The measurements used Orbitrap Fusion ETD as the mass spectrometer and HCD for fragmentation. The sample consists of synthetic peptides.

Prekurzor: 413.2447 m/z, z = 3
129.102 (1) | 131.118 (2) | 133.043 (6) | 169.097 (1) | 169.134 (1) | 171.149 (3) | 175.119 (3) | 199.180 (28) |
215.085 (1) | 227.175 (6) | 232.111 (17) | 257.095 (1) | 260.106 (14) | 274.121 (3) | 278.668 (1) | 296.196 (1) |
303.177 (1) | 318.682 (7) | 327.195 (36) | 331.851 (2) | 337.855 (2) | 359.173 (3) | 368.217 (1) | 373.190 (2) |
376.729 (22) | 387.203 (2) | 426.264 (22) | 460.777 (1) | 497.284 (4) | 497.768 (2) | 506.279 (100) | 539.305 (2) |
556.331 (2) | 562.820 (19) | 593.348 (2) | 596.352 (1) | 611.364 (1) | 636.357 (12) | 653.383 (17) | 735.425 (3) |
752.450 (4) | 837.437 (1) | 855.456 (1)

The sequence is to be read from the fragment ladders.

With m/z 413.2447 and charge 3+, the precursor has a neutral mass of 1236.712 Da.

y ions in order from the C-terminus, measured from water plus a proton (19.018):
y1 175.119: +156.101 = R
y? 303.177: +128.058 = possibly Q, or A + G (order not shown)
y? 556.331: +253.154 = possibly P + R (order not shown)
y? 653.383: +97.052 = P
y? 752.450: +99.067 = V
Remaining mass between the last y ion and MH+: 485.27 = an open gap

b ladder (N-terminus first), start = proton (1.007):
b2 227.175: +226.168 = tentatively L/I + L/I
b3 387.203: +160.028 = C(+57.02)

The complement of y 752.450 lies 99.07 from b 387.203: V

Reading, N- to C-terminus: [226.168]C(+57.02)VVP[253.154][128.058]R (unresolved stretches are given as masses).

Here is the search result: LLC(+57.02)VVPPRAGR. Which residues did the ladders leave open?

- LL: calculated 226.168, observed 226.168
- PR: calculated 253.154, observed 253.154
- AG: calculated 128.059, observed 128.058
The whole peptide comes to 1236.712 Da, against 1236.712 measured.

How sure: confident
Peak labels: {"immonium C(cam)": 133.043, "y1+": 175.119, "a2+": 199.180, "b2+": 227.175, "int C(+57.02)V-CO": 232.111, "int C(+57.02)V": 260.106, "int LC(+57.02)": 274.121, "y5++": 278.668, "int VVP": 296.196, "y3+": 303.177, "y6-NH3++": 318.682, "y6++": 327.195, "y9+++": 337.855, "int C(+57.02)VV": 359.173, "y7-NH3++": 368.217, "int LC(+57.02)V": 373.190, "y7++": 376.729, "b3+": 387.203, "y8++": 426.264, "y9-NH3++": 497.768, "y9++": 506.279, "y5-NH3+": 539.305, "y5+": 556.331, "y10++": 562.820, "y6-NH3+": 636.357, "y6+": 653.383, "y7-NH3+": 735.425, "y7+": 752.450}